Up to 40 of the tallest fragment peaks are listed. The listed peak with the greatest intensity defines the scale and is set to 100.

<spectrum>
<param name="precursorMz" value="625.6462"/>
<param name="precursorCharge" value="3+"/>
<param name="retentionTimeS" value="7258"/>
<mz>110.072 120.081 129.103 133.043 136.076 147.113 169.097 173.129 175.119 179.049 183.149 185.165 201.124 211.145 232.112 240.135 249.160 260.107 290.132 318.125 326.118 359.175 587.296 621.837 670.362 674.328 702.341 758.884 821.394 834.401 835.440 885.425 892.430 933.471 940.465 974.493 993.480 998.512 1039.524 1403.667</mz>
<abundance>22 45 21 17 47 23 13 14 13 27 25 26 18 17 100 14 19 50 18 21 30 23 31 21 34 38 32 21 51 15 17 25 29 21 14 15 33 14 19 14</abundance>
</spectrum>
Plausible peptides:
#1 C(cam)VVIGGSGFLGQH(cam)MVEK | outside chance, 25%
#2 C(cam)VVIGGSGFLGQHM(cam)VEK | outside chance, 5%
#3 C(cam)VVIGGSGFLGQHMVE(cam)K | outside chance, 5%
#4 something else | favoured, 65%
Annotation for the first candidate:
110.072 immonium H
120.081 immonium F
129.103 y1-H2O
133.043 a1
147.113 y1
232.112 a2
260.107 b2
359.175 b3
702.341 y13++
758.884 y14++
885.425 y7
998.512 y8
1403.667 y13

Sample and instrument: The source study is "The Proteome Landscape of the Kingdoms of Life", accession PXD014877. Recorded for this sample: organism: Gallus gallus; fraction: high-pH fraction 7. The peptides come from proteins digested with trypsin. Note that the data were acquired on Q Exactive with HCD fragmentation.